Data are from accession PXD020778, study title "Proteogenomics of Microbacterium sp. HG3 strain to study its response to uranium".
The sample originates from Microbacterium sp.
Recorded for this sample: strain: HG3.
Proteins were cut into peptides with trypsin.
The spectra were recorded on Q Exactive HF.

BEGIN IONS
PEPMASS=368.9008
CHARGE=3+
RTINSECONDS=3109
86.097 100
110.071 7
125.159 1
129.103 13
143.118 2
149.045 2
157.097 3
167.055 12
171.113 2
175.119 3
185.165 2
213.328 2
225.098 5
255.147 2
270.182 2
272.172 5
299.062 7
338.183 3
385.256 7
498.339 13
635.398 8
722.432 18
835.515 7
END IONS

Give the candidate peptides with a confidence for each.
LGVISHLLPR
Probability correct: 0.99
Also possible: none in contention

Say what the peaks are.
  86.10 immonium L/I
  110.07 immonium H
  129.10 internal GV-CO
  143.12 a2
  157.10 internal GV
  171.11 b2
  175.12 y1
  225.10 internal SH
  255.15 y2-NH3
  270.18 b3
  272.17 y2
  338.18 internal ISH
  385.26 y3
  498.34 y4
  635.40 y5
  722.43 y6
  835.52 y7

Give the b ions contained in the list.
b2 and b3.